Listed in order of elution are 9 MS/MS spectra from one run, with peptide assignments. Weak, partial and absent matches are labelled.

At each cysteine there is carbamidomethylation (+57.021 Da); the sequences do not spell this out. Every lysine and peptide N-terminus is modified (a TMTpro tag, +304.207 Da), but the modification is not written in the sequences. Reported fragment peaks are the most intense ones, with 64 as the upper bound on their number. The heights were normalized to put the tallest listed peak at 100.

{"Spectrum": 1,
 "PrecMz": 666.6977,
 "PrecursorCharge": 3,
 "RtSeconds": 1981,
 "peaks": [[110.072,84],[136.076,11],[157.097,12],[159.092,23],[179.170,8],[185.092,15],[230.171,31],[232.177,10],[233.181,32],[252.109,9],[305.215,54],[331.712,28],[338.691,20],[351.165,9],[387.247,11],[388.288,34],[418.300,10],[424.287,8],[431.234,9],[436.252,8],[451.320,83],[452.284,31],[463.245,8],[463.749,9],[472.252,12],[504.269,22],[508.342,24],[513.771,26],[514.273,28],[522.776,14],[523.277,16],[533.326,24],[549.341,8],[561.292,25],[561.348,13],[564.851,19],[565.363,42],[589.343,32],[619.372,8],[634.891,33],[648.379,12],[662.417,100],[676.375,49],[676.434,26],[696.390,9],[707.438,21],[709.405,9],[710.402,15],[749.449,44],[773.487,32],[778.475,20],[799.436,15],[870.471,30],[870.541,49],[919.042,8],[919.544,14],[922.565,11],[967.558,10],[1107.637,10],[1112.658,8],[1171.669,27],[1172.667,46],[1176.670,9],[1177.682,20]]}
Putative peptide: FHSPSTTWSPNK picked at isotope +1 [0.99]
Calculated monoisotopic mass: 1996.0664 Da
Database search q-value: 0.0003
Annotated peaks: 451.320 -> y1, 565.363 -> y2, 662.417 -> y3, 331.712 -> y3^2, 749.449 -> y4, 452.284 -> b1, 589.343 -> b2, 676.375 -> b3, 338.691 -> b3^2, 472.252 -> b6-18^2, 522.776 -> b7-18^2, 424.287 -> a1, 561.348 -> a2, 648.379 -> a3, 110.072 -> imm H, 159.092 -> imm W, 305.215 -> whole tag, 523.277 -> b7-18^2 M+1

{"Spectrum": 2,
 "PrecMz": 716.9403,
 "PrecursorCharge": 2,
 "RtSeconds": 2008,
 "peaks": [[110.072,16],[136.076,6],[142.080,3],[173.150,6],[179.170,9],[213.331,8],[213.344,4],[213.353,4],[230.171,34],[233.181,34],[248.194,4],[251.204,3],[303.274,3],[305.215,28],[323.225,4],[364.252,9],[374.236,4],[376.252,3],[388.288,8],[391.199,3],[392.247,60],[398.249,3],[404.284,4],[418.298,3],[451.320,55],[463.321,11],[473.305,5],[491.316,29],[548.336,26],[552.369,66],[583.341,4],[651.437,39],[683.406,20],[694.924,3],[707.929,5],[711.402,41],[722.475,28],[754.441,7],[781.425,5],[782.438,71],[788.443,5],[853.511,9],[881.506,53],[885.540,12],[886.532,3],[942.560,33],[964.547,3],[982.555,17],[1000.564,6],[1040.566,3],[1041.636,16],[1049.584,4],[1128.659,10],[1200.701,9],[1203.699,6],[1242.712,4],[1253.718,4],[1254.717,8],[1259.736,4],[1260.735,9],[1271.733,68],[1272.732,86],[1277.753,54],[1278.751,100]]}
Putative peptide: SVGYAVTK [0.99]
Calculated monoisotopic mass: 1431.8583 Da
Precursor error: +5.4 ppm
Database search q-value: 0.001
Cleavage: one end was not made by the enzyme
Annotated peaks: 451.320 -> y1, 552.369 -> y2, 651.437 -> y3, 722.475 -> y4, 885.540 -> y5, 942.560 -> y6, 1041.636 -> y7, 392.247 -> b1, 491.316 -> b2, 548.336 -> b3, 711.402 -> b4, 782.438 -> b5, 881.506 -> b6, 982.555 -> b7, 473.305 -> b2-18, 964.547 -> b7-18, 364.252 -> a1, 463.321 -> a2, 683.406 -> a4, 754.441 -> a5, 853.511 -> a6, 707.929 -> prec-18^2, 391.199 -> int(VGYA), 136.076 -> imm Y, 305.215 -> whole tag

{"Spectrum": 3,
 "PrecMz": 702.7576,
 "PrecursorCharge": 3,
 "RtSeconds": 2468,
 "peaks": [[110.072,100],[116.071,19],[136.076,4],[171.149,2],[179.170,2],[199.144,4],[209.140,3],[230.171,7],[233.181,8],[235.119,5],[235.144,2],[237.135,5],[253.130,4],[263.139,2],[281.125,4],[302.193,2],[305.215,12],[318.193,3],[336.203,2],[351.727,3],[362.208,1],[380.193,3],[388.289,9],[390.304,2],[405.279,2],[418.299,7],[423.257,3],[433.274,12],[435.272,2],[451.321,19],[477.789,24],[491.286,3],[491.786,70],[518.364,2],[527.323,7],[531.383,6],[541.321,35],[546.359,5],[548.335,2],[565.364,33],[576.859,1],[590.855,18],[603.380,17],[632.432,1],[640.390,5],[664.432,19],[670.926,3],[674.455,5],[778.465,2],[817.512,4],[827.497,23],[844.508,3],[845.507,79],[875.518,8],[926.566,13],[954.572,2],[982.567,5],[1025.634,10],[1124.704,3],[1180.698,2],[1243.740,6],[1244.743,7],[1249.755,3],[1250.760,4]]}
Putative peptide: QIGVE(+14.02)HVVVYVNK [0.90]
Calculated monoisotopic mass: 2105.2494 Da
Precursor error: +0.7 ppm
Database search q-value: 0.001
Annotated peaks: 451.321 -> y1, 565.364 -> y2, 664.432 -> y3, 827.497 -> y4, 926.566 -> y5, 1025.634 -> y6, 1124.704 -> y7, 433.274 -> b1, 546.359 -> b2, 603.380 -> b3, 845.507 -> b5, 982.567 -> b6, 491.786 -> b6^2, 541.321 -> b7^2, 1180.698 -> b8, 590.855 -> b8^2, 640.390 -> b9^2, 548.335 -> y2-17, 1244.743 -> y8-17, 405.279 -> a1, 518.364 -> a2, 817.512 -> a5, 954.572 -> a6, 171.149 -> int(VV-28), 199.144 -> int(VV), 209.140 -> int(HV-28), 235.144 -> int(VY-28), 237.135 -> int(HV), 253.130 -> int(E(+14.02)H-28), 263.139 -> int(VY), 281.125 -> int(E(+14.02)H), 336.203 -> int(HVV), 362.208 -> int(VVY), 380.193 -> int(VE(+14.02)H), 435.272 -> int(HVVV), 110.072 -> imm H, 136.076 -> imm Y, 305.215 -> whole tag

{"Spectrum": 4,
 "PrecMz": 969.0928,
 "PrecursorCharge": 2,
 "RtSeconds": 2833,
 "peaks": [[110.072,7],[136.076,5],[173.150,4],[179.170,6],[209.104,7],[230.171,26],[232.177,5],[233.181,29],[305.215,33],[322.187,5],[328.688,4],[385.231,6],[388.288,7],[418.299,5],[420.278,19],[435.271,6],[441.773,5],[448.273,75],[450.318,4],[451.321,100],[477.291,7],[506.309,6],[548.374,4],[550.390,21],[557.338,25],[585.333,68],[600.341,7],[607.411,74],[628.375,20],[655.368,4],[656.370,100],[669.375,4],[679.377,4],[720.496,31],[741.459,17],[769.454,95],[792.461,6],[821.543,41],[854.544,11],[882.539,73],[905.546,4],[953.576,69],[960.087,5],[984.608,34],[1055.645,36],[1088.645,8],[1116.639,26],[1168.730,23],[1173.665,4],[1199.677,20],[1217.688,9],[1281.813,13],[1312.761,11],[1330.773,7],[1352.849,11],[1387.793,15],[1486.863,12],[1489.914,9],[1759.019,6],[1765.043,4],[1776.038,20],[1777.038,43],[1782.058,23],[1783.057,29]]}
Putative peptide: E(+14.02)HALLAYTLGVK [0.90]
Calculated monoisotopic mass: 1936.1643 Da
Precursor error: +3.5 ppm
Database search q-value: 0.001
Annotated peaks: 451.321 -> y1, 550.390 -> y2, 607.411 -> y3, 720.496 -> y4, 821.543 -> y5, 984.608 -> y6, 1055.645 -> y7, 1168.730 -> y8, 1281.813 -> y9, 1352.849 -> y10, 1489.914 -> y11, 448.273 -> b1, 585.333 -> b2, 656.370 -> b3, 769.454 -> b4, 882.539 -> b5, 953.576 -> b6, 477.291 -> b6^2, 1116.639 -> b7, 1217.688 -> b8, 1330.773 -> b9, 1387.793 -> b10, 1486.863 -> b11, 1199.677 -> b8-18, 600.341 -> b8-18^2, 1312.761 -> b9-18, 420.278 -> a1, 557.338 -> a2, 628.375 -> a3, 741.459 -> a4, 854.544 -> a5, 1088.645 -> a7, 960.087 -> prec-18^2, 209.104 -> int(HA), 322.187 -> int(HAL), 435.271 -> int(HALL), 110.072 -> imm H, 136.076 -> imm Y, 305.215 -> whole tag

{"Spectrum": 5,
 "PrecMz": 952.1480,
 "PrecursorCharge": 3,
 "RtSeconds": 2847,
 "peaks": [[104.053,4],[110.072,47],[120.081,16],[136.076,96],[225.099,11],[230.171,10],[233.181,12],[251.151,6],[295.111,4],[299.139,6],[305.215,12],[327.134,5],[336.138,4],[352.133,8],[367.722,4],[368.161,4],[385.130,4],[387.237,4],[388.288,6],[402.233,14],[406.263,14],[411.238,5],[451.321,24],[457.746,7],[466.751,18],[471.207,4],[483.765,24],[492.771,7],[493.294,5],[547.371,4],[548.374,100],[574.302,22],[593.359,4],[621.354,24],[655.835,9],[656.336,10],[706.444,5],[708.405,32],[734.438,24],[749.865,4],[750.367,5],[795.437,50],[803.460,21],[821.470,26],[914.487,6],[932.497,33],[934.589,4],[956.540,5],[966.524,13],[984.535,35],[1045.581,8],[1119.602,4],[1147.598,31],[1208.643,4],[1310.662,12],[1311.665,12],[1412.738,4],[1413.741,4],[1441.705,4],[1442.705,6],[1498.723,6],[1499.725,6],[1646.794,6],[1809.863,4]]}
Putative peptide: TSQLSYYYMGFYIHSCPK picked at isotope +1 [0.99]
Calculated monoisotopic mass: 2852.4163 Da
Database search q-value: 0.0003
Annotated peaks: 451.321 -> y1, 548.374 -> y2, 708.405 -> y3, 795.437 -> y4, 932.497 -> y5, 466.751 -> y5^2, 1045.581 -> y6, 1208.643 -> y7, 1412.738 -> y9, 406.263 -> b1, 493.294 -> b2, 621.354 -> b3, 734.438 -> b4, 821.470 -> b5, 984.535 -> b6, 1147.598 -> b7, 1310.662 -> b8, 1441.705 -> b9, 1498.723 -> b10, 914.487 -> y5-18, 457.746 -> y5-18^2, 803.460 -> b5-18, 966.524 -> b6-18, 593.359 -> a3, 706.444 -> a4, 956.540 -> a6, 1119.602 -> a7, 225.099 -> int(HS), 251.151 -> int(IH), 295.111 -> int(YM), 299.139 -> int(YY-28), 327.134 -> int(YY), 336.138 -> int(MGF), 352.133 -> int(YMG), 368.161 -> int(GFY), 385.130 -> int(HSC), 104.053 -> imm M, 110.072 -> imm H, 120.081 -> imm F, 136.076 -> imm Y, 305.215 -> whole tag, 1311.665 -> b8 M+1, 1413.741 -> y9 M+1, 1442.705 -> b9 M+1, 1499.725 -> b10 M+1

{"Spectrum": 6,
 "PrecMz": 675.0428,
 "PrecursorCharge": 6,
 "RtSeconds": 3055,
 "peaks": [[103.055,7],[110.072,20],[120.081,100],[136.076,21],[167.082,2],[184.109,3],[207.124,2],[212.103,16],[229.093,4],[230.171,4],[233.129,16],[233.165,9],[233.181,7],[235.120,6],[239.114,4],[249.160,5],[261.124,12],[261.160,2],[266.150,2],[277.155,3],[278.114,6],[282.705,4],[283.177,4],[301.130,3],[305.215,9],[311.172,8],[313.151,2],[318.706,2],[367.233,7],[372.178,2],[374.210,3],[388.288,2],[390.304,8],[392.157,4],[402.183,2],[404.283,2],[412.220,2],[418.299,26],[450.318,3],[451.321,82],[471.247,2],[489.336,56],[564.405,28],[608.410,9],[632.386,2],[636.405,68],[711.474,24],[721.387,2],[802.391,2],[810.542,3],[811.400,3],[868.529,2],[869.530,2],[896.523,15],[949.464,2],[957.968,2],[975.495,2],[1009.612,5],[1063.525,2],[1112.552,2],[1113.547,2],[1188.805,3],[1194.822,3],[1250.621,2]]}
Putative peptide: IAFPYLYN(+0.98)NLPHHVHLTWYHTPNVVFIK picked at isotope +2 [0.30]; else IAFPYLYNNLPHHVHLTWYHTPNVVFIK picked at isotope +3 [0.25]; else IAFPYLYNN(+0.98)LPHHVHLTWYHTPNVVFIK picked at isotope +2 [0.20]; else IAFPYLYNNLPHHVHLTWYHTPN(+0.98)VVFIK picked at isotope +2 [0.15]
Annotated peaks, taking the likeliest candidate: 451.321 -> y1, 564.405 -> y2, 282.705 -> y2^2, 711.474 -> y3, 810.542 -> y4, 418.299 -> b1, 489.336 -> b2, 636.405 -> b3, 896.523 -> b5, 1009.612 -> b6, 390.304 -> a1, 608.410 -> a3, 868.529 -> a5, 184.109 -> int(PN-28), 207.124 -> int(PH-28), 212.103 -> int(PN), 233.129 -> int(PY-28), 233.165 -> int(FI-28), 235.120 -> int(PH), 239.114 -> int(HT), 249.160 -> int(YL-28), 261.124 -> int(PY), 261.160 -> int(FI), 277.155 -> int(YL), 301.130 -> int(YH), 311.172 -> int(PNV), 313.151 -> int(TPN), 372.178 -> int(PHH), 374.210 -> int(PYL), 412.220 -> int(TPNV), 471.247 -> int(PHHV), 721.387 -> int(PHHVHL), 110.072 -> imm H, 120.081 -> imm F, 136.076 -> imm Y, 305.215 -> whole tag, 869.530 -> a5 M+1

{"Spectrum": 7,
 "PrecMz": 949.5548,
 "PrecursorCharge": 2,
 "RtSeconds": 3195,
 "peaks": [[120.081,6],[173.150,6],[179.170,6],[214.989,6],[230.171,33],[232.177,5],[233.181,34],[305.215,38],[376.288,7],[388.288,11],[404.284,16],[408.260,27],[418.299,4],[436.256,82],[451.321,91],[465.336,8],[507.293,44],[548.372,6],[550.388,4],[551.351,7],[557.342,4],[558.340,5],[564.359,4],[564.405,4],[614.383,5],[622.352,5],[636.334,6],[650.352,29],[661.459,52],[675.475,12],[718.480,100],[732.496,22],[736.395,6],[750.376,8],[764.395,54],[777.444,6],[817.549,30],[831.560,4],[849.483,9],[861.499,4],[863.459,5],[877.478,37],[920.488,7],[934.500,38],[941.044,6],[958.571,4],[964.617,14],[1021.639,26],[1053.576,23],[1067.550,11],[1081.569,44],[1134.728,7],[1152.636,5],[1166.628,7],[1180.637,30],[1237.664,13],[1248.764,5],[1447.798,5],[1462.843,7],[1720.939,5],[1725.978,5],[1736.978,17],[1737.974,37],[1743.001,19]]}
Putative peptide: MAE(+14.02)NLGFVGPLK [0.90]
Calculated monoisotopic mass: 1897.0992 Da
Precursor error: -2.2 ppm
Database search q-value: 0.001
Annotated peaks: 451.321 -> y1, 564.405 -> y2, 661.459 -> y3, 718.480 -> y4, 817.549 -> y5, 964.617 -> y6, 1021.639 -> y7, 1134.728 -> y8, 1248.764 -> y9, 436.256 -> b1, 507.293 -> b2, 650.352 -> b3, 764.395 -> b4, 877.478 -> b5, 934.500 -> b6, 1081.569 -> b7, 1180.637 -> b8, 1237.664 -> b9, 1447.798 -> b11, 408.260 -> a1, 622.352 -> a3, 736.395 -> a4, 849.483 -> a5, 1053.576 -> a7, 1152.636 -> a8, 941.044 -> prec-17^2, 120.081 -> imm F, 305.215 -> whole tag

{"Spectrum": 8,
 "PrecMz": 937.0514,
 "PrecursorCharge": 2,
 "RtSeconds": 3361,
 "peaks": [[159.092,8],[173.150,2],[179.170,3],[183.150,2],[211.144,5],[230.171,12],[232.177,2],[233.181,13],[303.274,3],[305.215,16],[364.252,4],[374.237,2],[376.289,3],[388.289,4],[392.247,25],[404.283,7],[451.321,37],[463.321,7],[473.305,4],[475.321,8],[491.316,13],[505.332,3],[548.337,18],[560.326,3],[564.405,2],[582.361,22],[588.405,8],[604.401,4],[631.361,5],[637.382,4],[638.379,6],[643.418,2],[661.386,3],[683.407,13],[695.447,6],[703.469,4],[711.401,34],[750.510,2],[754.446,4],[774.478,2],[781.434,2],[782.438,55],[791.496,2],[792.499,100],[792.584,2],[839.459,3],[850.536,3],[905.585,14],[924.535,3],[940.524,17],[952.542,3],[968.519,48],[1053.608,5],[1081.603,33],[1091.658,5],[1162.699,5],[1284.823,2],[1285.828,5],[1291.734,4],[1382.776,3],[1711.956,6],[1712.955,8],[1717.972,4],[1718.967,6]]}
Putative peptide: SVGYAWLPLMK [0.99]
Calculated monoisotopic mass: 1872.0829 Da
Precursor error: +2.9 ppm
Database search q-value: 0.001
Cleavage: one end was not made by the enzyme
Annotated peaks: 451.321 -> y1, 582.361 -> y2, 695.447 -> y3, 792.499 -> y4, 905.585 -> y5, 1091.658 -> y6, 1162.699 -> y7, 1382.776 -> y9, 392.247 -> b1, 491.316 -> b2, 548.337 -> b3, 711.401 -> b4, 782.438 -> b5, 968.519 -> b6, 1081.603 -> b7, 1291.734 -> b9, 473.305 -> b2-18, 364.252 -> a1, 463.321 -> a2, 683.407 -> a4, 754.446 -> a5, 940.524 -> a6, 1053.608 -> a7, 183.150 -> int(LP-28), 211.144 -> int(LP), 159.092 -> imm W, 305.215 -> whole tag

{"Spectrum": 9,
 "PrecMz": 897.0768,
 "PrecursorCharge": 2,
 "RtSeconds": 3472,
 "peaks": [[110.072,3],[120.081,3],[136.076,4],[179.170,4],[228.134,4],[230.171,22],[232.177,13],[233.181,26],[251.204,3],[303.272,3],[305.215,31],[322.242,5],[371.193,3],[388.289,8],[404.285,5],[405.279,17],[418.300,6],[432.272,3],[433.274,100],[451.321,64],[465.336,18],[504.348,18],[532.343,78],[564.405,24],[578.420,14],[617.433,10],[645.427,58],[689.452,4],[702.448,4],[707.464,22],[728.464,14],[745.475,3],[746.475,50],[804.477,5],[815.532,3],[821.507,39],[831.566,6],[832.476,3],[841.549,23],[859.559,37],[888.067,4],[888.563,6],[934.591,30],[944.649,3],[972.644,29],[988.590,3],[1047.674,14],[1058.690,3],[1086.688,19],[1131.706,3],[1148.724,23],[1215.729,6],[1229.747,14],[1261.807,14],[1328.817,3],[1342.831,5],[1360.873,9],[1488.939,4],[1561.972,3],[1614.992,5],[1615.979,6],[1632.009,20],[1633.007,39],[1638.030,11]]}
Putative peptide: QVITLLNE(+14.02)LK [0.90]
Calculated monoisotopic mass: 1792.1319 Da
Precursor error: +4.0 ppm
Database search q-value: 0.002
Annotated peaks: 451.321 -> y1, 564.405 -> y2, 707.464 -> y3, 821.507 -> y4, 934.591 -> y5, 1047.674 -> y6, 1148.724 -> y7, 1261.807 -> y8, 1360.873 -> y9, 433.274 -> b1, 532.343 -> b2, 645.427 -> b3, 746.475 -> b4, 859.559 -> b5, 972.644 -> b6, 1086.688 -> b7, 1229.747 -> b8, 1342.831 -> b9, 689.452 -> y3-18, 804.477 -> y4-17, 1131.706 -> y7-17, 728.464 -> b4-18, 841.549 -> b5-18, 405.279 -> a1, 504.348 -> a2, 617.433 -> a3, 831.566 -> a5, 944.649 -> a6, 1058.690 -> a7, 888.067 -> prec-18^2, 888.563 -> prec-17^2, 228.134 -> int(LN), 371.193 -> int(LNE(+14.02)), 305.215 -> whole tag

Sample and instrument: The sample was prepared from Homo sapiens. The sample: material: cells; health: childhood B cell precursor acute lymphoblastic leukemia; extract: soluble protein after heat treatment; fraction: 56. Peptides were produced with trypsin as the protease. Instrument used: Q Exactive HF. Fragmentation used: HCD.